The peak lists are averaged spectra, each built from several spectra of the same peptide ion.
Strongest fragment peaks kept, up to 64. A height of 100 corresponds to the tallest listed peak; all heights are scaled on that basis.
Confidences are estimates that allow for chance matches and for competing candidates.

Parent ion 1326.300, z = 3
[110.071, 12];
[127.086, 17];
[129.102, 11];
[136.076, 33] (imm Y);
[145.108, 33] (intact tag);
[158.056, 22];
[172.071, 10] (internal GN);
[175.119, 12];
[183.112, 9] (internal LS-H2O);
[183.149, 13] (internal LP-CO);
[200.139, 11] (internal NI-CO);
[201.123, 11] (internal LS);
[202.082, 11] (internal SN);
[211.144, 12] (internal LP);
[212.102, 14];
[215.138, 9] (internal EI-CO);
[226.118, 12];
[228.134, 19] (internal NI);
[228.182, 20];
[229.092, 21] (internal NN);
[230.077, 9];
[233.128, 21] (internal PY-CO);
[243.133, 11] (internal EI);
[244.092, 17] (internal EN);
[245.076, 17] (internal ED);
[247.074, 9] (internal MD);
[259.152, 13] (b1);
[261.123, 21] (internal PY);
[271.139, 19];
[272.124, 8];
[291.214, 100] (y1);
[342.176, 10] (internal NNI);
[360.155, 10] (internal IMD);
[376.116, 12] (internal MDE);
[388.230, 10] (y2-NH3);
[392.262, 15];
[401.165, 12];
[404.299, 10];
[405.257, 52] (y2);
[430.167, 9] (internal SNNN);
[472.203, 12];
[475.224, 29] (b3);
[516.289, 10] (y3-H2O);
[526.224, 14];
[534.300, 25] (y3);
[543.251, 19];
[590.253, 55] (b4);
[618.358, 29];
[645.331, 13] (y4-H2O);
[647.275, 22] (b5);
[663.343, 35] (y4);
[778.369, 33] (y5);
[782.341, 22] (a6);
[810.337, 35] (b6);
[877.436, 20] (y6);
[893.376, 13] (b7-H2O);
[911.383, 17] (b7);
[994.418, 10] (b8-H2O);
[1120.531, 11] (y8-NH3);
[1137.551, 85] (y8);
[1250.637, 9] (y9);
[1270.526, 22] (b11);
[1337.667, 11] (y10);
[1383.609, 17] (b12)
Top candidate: [iTRAQ4plex]-NSEDGYTTSGNILSNNNIMDEILSLPYVDEENK[iTRAQ4plex]
Probability: 0.99
Modified residues: an iTRAQ 4-plex tag on the N-terminus and an iTRAQ 4-plex tag on K33
Formula: C163[13C]6H266N42[15N]2O64S
Calculated monoisotopic mass: 3975.8775 Da
Bond coverage: 17 of 32
Organism: Plasmodium falciparum
Residues whose order the peaks leave open: S2-E3, T8-N11, L13-L23, P26-Y27

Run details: Material from Plasmodium falciparum was analysed. MS2 fragmentation method: HCD.